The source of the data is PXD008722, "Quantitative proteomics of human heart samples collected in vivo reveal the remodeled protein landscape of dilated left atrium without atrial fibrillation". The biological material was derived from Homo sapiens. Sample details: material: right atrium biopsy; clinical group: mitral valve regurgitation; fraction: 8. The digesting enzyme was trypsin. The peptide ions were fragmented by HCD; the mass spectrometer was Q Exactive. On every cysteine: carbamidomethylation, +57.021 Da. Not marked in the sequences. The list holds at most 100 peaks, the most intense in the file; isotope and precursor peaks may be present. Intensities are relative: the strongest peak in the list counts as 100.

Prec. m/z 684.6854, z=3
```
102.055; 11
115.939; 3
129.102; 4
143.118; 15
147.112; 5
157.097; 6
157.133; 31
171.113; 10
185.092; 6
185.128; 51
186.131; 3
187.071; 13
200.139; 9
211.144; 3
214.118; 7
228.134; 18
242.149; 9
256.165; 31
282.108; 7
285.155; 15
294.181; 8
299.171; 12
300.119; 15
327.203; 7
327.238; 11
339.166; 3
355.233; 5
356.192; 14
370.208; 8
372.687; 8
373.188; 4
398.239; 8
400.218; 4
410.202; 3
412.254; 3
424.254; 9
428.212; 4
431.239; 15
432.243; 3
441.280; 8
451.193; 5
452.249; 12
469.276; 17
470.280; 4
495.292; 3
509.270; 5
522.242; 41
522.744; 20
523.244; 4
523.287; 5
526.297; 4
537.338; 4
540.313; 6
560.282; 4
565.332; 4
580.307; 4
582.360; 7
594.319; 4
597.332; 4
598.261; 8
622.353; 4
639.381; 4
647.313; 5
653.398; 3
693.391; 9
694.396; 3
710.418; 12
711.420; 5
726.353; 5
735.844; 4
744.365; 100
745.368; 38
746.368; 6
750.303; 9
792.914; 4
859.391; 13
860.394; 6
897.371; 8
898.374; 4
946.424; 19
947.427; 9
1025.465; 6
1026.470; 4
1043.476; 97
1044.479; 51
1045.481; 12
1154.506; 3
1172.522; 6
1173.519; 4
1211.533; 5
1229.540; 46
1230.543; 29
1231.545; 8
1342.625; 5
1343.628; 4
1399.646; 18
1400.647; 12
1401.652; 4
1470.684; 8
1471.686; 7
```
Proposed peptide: IAAVNLAGIGEPSDPSEHFK
Est. probability: 99%
Monoisotopic mass: 2051.0324 Da
Share of listed intensity explained: 90%
Bonds covered: 18 of 19
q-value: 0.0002
From protein: Myomesin-2 (MYOM2, P54296)
Location: 785-804
Neutral mass: 2051.034 Da
Peak annotations: y1 at 147.112 | y2 at 294.181 | y3 at 431.239 | y4 at 560.282 | y5 at 647.313 | y6 at 744.365 | y6²⁺ at 372.687 | y7 at 859.391 | y8 at 946.424 | y9 at 1043.476 | y9²⁺ at 522.242 | y10 at 1172.522 | y11 at 1229.540 | y12 at 1342.625 | y13 at 1399.646 | y14 at 1470.684 | y14²⁺ at 735.844 | b2 at 185.128 | b3 at 256.165 | b4 at 355.233 | b5 at 469.276 | b6 at 582.360 | b7 at 653.398 | b8 at 710.418 | y1-H2O at 129.102 | y6-H2O at 726.353 | y9-H2O at 1025.465 | y10-H2O at 1154.506 | y11-H2O at 1211.533 | b5-NH3 at 452.249 | b6-NH3 at 565.332 | b8-NH3 at 693.391 | a2 at 157.133 | a4 at 327.238 | a5 at 441.280 | int. AV-CO at 143.118 | int. PS-CO at 157.097 | int. AV at 171.113 | int. PS at 185.092 | int. GE at 187.071 | int. NL-CO at 200.139 | int. VN at 214.118 | int. NL at 228.134 | int. AAV at 242.149 | int. PSD-H2O at 282.108 | int. AVN at 285.155 | int. NLA at 299.171 | int. PSD at 300.119 | int. VNL at 327.203 | int. AAVN at 356.192 | int. AVNL at 398.239 | int. PSEH at 451.193 | int. PSEHF at 598.261 | E immonium at 102.055 | b2 isotope at 186.131 | y6²⁺ isotope at 373.188 | y3 isotope at 432.243 | b5 isotope at 470.280 | y9²⁺ isotope at 522.744 | y9²⁺ 2nd isotope at 523.244 | b8-NH3 isotope at 694.396 | b8 isotope at 711.420 | y6 isotope at 745.368 | y6 2nd isotope at 746.368 | y7 isotope at 860.394 | y8 isotope at 947.427 | y9-H2O isotope at 1026.470 | y9 isotope at 1044.479 | y9 2nd isotope at 1045.481 | y10 isotope at 1173.519 | y11 isotope at 1230.543 | y11 2nd isotope at 1231.545 | y12 isotope at 1343.628 | y13 isotope at 1400.647 | y13 2nd isotope at 1401.652 | y14 isotope at 1471.686